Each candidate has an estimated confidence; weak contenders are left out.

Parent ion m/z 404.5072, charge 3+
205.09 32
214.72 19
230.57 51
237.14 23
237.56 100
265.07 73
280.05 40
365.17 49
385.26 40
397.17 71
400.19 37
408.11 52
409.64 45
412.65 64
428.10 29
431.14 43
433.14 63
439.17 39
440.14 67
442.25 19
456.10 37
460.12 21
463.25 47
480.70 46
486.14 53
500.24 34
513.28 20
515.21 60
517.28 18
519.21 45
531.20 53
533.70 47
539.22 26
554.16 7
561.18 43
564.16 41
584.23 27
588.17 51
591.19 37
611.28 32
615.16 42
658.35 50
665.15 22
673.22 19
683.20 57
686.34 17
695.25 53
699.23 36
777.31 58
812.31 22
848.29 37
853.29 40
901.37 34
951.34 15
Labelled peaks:
517.28,y4
699.23,y5
812.31,y6
237.14,b2
400.19,b3
513.28,b4
951.34,b7
500.24,y4-NH3
Leading candidate: VHYLEQQNK + an iron(III) ion in place of three protons (+52.911 Da) (site open), tentative, 40% / none of these, tentative, 60%

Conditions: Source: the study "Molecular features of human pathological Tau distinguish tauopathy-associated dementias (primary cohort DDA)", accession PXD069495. The analysed material came from Homo sapiens. Conditions of this sample: material: cerebral cortex; clinical group: chronic traumatic encephalopathy; extract: sarkosyl-insoluble fraction. The proteins were cleaved with trypsin. For these measurements the instrument was timsTOF Pro.